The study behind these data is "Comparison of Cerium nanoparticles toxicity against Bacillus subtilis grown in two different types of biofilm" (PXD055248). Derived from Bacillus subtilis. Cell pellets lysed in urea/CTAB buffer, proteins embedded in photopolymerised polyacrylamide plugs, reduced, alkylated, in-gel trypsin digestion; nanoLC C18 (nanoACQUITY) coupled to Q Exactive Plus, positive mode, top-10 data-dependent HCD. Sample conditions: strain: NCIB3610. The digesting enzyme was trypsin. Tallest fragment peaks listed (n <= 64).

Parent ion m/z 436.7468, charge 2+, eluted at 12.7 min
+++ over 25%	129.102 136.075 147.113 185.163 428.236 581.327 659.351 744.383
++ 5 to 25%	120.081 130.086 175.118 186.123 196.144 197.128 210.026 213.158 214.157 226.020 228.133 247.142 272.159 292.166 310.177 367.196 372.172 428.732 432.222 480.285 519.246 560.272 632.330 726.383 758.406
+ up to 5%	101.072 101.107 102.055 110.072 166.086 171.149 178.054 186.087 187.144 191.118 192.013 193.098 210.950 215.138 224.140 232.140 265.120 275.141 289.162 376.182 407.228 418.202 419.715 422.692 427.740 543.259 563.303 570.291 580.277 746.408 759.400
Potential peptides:
#1 KYTIGYK	99%
Calculated mass: 871.4804 Da
Mass error: -1.5 ppm
Backbone bonds with an ion: 6 of 6
Organism: Bacillus subtilis
Measured neutral mass: 871.479 Da
Peptide ends: one end was not made by the enzyme
Order not fixed by the main ion series: none
Fragment matches: 101.107 = a1+; 129.102 = y1-H2O+; 130.086 = y1-NH3+; 136.075 = imm Y; 147.113 = y1+; 272.159 = internal TIG; 275.141 = b2-NH3+; 292.166 = b2+; 310.177 = y2+; 367.196 = y3+; 376.182 = b3-NH3+; 427.740 = prec-H2O++; 428.236 = prec-NH3++; 480.285 = y4+; 581.327 = y5+; 726.383 = b6+; 744.383 = y6+